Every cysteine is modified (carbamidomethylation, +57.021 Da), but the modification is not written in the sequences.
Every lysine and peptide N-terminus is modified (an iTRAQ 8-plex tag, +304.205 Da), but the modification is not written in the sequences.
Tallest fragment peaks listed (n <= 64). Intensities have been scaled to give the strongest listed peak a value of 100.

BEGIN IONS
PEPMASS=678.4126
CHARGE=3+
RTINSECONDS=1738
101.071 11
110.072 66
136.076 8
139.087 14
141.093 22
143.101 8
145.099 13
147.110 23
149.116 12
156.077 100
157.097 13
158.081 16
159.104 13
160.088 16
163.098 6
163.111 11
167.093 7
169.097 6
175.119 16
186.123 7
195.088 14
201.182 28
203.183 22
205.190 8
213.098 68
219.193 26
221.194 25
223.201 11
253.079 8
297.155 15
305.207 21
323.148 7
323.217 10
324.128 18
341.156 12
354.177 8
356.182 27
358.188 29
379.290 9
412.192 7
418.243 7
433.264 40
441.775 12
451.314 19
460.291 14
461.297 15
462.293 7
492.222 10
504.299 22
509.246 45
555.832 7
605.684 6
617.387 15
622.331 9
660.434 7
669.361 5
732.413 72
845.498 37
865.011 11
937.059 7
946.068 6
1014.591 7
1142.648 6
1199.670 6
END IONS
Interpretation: KADIDQFKR (90%)
Modified residues: only the fixed ones | Monoisotopic mass: 2032.2197 Da | Mass error: -1.9 ppm | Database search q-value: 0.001 | Protein's organism: Penaeus vannamei | Observed mass: 2032.216 Da
Peak identities: y1 175.119 | y4++ 441.775 | y6++ 555.832 | b3++ 462.293 | y4-NH3++ 433.264 | imm. Q 101.071

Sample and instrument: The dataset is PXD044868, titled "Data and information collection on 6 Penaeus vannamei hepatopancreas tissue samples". Organism of origin: Penaeus vannamei. Experimental condition: material: hepatopancreas; treatment: white spot syndrome virus infection; time: 12 h post infection. Peptides were produced with trypsin as the protease. Tandem mass spectra were obtained on Q Exactive HF.